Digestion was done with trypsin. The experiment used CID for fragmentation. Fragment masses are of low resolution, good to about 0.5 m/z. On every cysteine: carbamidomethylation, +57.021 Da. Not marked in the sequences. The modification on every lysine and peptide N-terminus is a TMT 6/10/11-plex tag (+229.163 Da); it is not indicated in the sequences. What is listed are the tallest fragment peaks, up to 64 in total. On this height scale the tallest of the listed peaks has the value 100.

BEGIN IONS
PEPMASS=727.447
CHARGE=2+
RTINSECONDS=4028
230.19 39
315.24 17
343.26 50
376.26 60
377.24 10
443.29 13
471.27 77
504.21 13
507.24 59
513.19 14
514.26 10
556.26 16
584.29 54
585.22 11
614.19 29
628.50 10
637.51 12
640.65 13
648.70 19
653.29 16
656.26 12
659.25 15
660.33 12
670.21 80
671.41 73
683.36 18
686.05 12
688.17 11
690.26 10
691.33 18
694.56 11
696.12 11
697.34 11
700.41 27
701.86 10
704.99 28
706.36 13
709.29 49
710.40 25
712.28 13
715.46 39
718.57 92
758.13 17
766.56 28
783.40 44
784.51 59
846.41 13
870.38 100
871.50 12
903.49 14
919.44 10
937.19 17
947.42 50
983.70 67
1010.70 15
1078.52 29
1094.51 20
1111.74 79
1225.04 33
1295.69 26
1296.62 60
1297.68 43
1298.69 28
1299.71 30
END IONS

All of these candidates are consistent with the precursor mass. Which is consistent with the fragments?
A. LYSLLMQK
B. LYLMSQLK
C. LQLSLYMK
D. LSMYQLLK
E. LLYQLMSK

C, which is LQLSLYMK. The counts of b and y ions that match are 7 for A, 5 for B, 15 for C, 6 for D and 5 for E.

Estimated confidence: high
Identified fragments:
376.26,y1+
507.24,y2+
670.21,y3+
783.40,y4+
870.38,y5+
983.70,y6+
1111.74,y7+
343.26,b1+
471.27,b2+
584.29,b3+
784.51,b5+
947.42,b6+
1078.52,b7+
1094.51,y7-NH3+
315.24,a1+
443.29,a2+
556.26,a3+ or y7++
653.29,b4-H2O+ or y3-NH3+
718.57,precursor-H2O++
377.24,y1+ isotope
585.22,b3+ isotope
871.50,y5+ isotope